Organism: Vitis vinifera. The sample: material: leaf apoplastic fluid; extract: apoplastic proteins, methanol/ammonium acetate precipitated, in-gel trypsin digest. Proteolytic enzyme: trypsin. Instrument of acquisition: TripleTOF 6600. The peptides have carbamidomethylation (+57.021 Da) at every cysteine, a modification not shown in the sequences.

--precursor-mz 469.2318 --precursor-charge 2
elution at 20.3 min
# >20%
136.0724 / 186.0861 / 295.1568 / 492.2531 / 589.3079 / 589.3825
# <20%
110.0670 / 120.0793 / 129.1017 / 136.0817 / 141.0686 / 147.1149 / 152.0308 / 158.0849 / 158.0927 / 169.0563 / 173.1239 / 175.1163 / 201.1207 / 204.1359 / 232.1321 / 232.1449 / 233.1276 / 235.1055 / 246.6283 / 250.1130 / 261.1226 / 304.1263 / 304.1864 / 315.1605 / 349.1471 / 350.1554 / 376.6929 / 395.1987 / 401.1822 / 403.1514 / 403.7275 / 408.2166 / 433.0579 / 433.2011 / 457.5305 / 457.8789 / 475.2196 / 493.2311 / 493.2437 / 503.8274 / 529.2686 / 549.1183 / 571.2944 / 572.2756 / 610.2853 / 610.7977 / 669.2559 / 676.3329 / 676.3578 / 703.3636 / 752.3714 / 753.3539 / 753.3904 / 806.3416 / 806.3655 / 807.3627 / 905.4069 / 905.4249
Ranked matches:
#1 ANYPPYGR (99%)
Elemental formula: C43H60N12O12
Error: +3.9 ppm
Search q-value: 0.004
Order not fixed by the main ion series: A1-N2
Matched peaks:
- 175.12: y1
- 232.14: y2
- 395.20: y3
- 492.25: y4
- 246.63: y4(2+)
- 589.31: y5
- 295.16: y5(2+)
- 752.37: y6
- 376.69: y6(2+)
- 186.09: b2
- 349.15: b3
- 475.22: y4-NH3
- 572.28: y5-NH3
- 169.06: b2-NH3
- 158.09: a2
- 233.13: internal YP-CO
- 261.12: internal YP
- 136.07: Y immonium
- 350.16: b3 isotope